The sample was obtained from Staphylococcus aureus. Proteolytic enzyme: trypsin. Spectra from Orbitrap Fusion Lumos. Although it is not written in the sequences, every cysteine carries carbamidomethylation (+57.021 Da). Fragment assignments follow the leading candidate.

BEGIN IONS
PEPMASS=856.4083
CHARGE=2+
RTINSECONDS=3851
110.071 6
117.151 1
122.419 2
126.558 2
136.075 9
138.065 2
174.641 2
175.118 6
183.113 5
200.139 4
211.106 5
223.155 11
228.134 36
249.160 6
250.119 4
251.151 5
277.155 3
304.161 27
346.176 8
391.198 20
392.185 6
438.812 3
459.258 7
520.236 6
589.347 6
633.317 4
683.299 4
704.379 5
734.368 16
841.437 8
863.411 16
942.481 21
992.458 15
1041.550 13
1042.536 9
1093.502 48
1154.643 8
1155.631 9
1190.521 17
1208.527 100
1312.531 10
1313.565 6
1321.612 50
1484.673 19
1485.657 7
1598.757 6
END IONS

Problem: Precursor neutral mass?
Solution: 1710.802 Da [(m/z − 1.00728) × 2].

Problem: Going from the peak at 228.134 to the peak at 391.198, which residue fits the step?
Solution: Gap of 163.064 observed, consistent with residue mass 163.063 for tyrosine (Y).

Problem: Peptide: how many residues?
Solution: Residue count: 14.

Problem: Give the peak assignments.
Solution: immonium Y 136.075, y1 175.118, a2 200.139, b2-NH3 211.106, b2 228.134, internal YL-CO 249.160, internal YL 277.155, y2 304.161, b3 391.198, y4 520.236, y5 633.317, y6 734.368, y7 863.411, y8 992.458, y9 1093.502, y10-H2O 1190.521, y10 1208.527, y11 1321.612, y12 1484.673

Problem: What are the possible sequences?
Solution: LNYLDTEETLTDER
Assignment confidence: 0.99

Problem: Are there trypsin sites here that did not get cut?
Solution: Count: 0.

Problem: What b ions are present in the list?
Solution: b2 and b3.